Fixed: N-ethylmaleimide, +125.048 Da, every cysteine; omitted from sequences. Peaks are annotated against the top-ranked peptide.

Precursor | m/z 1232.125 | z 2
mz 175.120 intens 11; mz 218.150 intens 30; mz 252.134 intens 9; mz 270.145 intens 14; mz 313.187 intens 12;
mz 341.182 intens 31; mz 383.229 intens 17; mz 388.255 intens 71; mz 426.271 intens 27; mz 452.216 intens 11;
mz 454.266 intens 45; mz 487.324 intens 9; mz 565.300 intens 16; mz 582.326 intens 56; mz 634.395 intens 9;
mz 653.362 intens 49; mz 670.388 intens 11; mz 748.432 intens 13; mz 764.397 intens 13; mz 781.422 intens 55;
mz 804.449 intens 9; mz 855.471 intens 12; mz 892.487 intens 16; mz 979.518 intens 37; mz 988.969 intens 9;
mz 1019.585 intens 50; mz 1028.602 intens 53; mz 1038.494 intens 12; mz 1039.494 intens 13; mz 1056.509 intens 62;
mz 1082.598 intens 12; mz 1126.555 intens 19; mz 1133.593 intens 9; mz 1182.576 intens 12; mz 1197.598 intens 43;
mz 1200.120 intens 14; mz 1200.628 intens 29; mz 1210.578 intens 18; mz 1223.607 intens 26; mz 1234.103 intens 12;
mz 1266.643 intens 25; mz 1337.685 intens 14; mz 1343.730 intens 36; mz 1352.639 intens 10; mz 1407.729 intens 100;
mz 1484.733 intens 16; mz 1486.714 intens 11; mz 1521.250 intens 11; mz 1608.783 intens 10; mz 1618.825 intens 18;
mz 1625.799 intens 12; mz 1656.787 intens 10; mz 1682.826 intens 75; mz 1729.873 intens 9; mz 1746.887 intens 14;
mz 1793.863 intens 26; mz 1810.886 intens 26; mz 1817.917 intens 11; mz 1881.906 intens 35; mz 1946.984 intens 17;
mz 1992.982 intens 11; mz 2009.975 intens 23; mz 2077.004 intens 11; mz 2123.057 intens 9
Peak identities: y2 +AK at 218.150 | y4 +GI at 388.255 | y5 +V at 487.324 | y6 +F at 634.395 | y7 +N at 748.432 | y9 +GS at 892.487 | y10 +S at 979.518 | y11 +M[Oxidation] at 1126.555 | y12 +A at 1197.598 | y14 +PI at 1407.729 | y15 +W[Dioxidation] at 1625.799 | y16 +G at 1682.826 | y17 +Q at 1810.886 | y18 +A at 1881.906 | y19 +Q at 2009.975 | y20 +I at 2123.057 | b3 +APT at 270.145 | b4 +A at 341.182 | b5 +I at 454.266 | b6 +Q at 582.326 | b7 +A at 653.362 | b8 +Q at 781.422 | b10 +GW[Dioxidation] at 1056.509 | b12 +PI at 1266.643 | b13 +A at 1337.685 | b14 +M[Oxidation] at 1484.733 | y12-64 at 1133.593 | y14-64 at 1343.730 | y15-17 at 1608.783 | y16-64 at 1618.825 | y17-64 at 1746.887 | y17-17 at 1793.863 | y18-64 at 1817.917 | b3-18 at 252.134 | b6-17 at 565.300 | b8-17 at 764.397 | b10-18 at 1038.494 | b10-17 at 1039.494 | a4 at 313.187 | a5 at 426.271 | parent-64(2+) at 1200.120 | parent-17(2+) at 1223.607 | PTAI internal at 383.229 | parent-64(2+) M+1 at 1200.628
Proposed peptides:
1. APTAIQAQGW[Dioxidation]PIAM[Oxidation]SGSNFVGIAK (prob. 90%)
Elemental formula: C109H171N29O34S
Share of listed intensity explained: 80%
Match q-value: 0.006

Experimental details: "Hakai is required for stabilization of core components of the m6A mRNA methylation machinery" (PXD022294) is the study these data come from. The sample was prepared from Drosophila melanogaster. The sample: strain: S2R+; material: cells; silac mix: Hakai knockdown (heavy) vs lacZ control knockdown (light), forward. Digestion: trypsin. Recorded with HCD fragmentation (instrument: Q Exactive Plus).